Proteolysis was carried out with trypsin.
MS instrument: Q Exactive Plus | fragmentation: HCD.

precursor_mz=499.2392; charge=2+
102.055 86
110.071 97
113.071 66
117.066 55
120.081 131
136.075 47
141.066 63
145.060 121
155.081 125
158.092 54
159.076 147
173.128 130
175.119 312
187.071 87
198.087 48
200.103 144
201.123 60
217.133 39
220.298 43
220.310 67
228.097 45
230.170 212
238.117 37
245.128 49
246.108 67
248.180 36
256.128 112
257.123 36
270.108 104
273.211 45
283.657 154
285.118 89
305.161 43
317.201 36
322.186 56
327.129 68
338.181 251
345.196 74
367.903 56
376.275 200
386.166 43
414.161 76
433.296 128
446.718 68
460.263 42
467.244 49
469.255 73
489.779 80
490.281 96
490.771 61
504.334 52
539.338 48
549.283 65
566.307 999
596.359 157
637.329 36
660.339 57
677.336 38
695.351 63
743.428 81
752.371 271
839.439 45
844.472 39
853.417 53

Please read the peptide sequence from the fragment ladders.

For precursor m/z 499.2392 and charge 2+: neutral mass 996.464 Da.

y ions in order from the C-terminus, measured from water plus a proton (19.018):
y1 175.119: +156.101 = R
y2 322.186: +147.067 = F
y3 469.255: +147.069 = F
y4 566.307: +97.052 = P
y5 695.351: +129.044 = E
y6 752.371: +57.020 = G
y7 853.417: +101.046 = T
Intact peptide (MH+) less the final y ion: 144.05 = perhaps G + S (order unknown)

b ladder (N-terminus first), start = proton (1.007):
b2 145.060: +144.053 = perhaps G + S (order unknown)
b3 246.108: +101.048 = T

Combined: <gap 144.053>TGEPFFR. These steps give only the mass of each gap.

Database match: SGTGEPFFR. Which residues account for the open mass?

144.053 Da is SG, whose residues add up to 144.053.
The whole peptide comes to 996.466 Da, against 996.464 measured.

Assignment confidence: 99%
Peaks accounted for:
- 175.119: y(1)
- 322.186: y(2)
- 469.255: y(3)
- 566.307: y(4)
- 283.657: y(4)^2+
- 695.351: y(5)
- 752.371: y(6)
- 853.417: y(7)
- 145.060: b(2)
- 246.108: b(3)
- 158.092: y(1)-17
- 305.161: y(2)-17
- 549.283: y(4)-17
- 677.336: y(5)-18
- 446.718: y(8)-18^2+
- 228.097: b(3)-18
- 285.118: b(4)-18
- 414.161: b(5)-18
- 117.066: a(2)
- 141.066: internal-GT-18
- 159.076: internal-GT
- 187.071: internal-GE
- 217.133: internal-PF-28
- 245.128: internal-PF
- 102.055: E immonium
- 120.081: F immonium